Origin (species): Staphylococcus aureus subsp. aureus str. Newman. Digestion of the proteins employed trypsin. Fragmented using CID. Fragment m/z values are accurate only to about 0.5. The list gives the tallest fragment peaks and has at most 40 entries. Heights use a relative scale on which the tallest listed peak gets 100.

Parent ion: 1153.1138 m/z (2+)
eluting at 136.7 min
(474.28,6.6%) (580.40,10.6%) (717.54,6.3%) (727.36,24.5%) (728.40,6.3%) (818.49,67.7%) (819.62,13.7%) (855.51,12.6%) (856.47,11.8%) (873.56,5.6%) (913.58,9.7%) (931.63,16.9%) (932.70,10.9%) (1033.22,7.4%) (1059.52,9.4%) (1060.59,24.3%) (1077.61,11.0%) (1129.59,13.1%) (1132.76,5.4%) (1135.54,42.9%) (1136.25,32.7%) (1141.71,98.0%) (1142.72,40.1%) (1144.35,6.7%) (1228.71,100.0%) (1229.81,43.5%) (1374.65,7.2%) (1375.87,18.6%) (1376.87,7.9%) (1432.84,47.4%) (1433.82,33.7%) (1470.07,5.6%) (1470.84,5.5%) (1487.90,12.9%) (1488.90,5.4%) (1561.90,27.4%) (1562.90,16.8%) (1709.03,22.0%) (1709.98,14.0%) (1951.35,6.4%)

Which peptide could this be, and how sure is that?
- QLLNQFEGFSPLITNEIVSR (confidence 99%)

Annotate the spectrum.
[(474.28, "y_4"), (580.40, "b_5-NH3"), (717.54, "y_6"), (727.36, "b_6-NH3"), (728.40, "b_6-NH3 13C"), (818.49, "y_7"), (819.62, "y_7 13C"), (855.51, "b_7-H2O"), (873.56, "b_7"), (913.58, "y_8-H2O or b_8-NH3"), (931.63, "y_8"), (932.70, "y_8 13C"), (1059.52, "b_9-H2O"), (1060.59, "b_9-NH3"), (1077.61, "b_9"), (1141.71, "y_10"), (1142.72, "y_10 13C"), (1144.35, "p-H2O 2+"), (1228.71, "y_11"), (1229.81, "y_11 13C"), (1374.65, "b_12"), (1375.87, "y_12"), (1376.87, "y_12 13C"), (1432.84, "y_13"), (1433.82, "y_13 13C"), (1487.90, "b_13"), (1488.90, "b_13 13C"), (1561.90, "y_14"), (1562.90, "y_14 13C"), (1709.03, "y_15"), (1709.98, "y_15 13C")]